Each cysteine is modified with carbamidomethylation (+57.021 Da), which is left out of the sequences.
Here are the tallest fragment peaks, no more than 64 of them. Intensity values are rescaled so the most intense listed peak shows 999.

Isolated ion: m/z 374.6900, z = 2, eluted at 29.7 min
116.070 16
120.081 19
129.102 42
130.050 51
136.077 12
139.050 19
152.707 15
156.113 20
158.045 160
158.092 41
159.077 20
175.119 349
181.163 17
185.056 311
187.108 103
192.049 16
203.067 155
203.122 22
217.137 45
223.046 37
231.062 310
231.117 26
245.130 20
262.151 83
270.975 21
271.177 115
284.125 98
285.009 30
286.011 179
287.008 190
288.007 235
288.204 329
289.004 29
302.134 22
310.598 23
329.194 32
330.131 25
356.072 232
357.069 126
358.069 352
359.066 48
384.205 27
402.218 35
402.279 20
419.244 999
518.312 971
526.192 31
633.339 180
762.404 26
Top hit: N(+0.98)DVMIR [fairly high, 90%]
PTMs: deamidation on N1 | Chemical formula: C30H53N9O11S | Intensity explained: 58% | Backbone bonds with an ion: 5 of 5 | Residues the ladder does not order: none
Labelled peaks:
116.070 16 unassigned
120.081 19 unassigned
129.102 42 unassigned
130.050 51 unassigned
136.077 12 unassigned
139.050 19 unassigned
152.707 15 unassigned
156.113 20 unassigned
158.045 160 unassigned
158.092 41 y1-NH3
159.077 20 unassigned
175.119 349 y1
181.163 17 unassigned
185.056 311 unassigned
187.108 103 unassigned
192.049 16 unassigned
203.067 155 a2
203.122 22 internal VM-CO
217.137 45 internal MI-CO
223.046 37 unassigned
231.062 310 b2
231.117 26 internal VM
245.130 20 internal MI
262.151 83 unassigned
270.975 21 unassigned
271.177 115 y2-NH3
284.125 98 unassigned
285.009 30 unassigned
286.011 179 unassigned
287.008 190 unassigned
288.007 235 unassigned
288.204 329 y2
289.004 29 unassigned
302.134 22 a3
310.598 23 unassigned
329.194 32 unassigned
330.131 25 b3
356.072 232 unassigned
357.069 126 unassigned
358.069 352 unassigned
359.066 48 unassigned
384.205 27 unassigned
402.218 35 y3-NH3
402.279 20 unassigned
419.244 999 y3
518.312 971 y4
526.192 31 unassigned
633.339 180 y5
762.404 26 unassigned

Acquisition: The biological source of the sample is Homo sapiens. The digestion used trypsin. Fragmentation | HCD.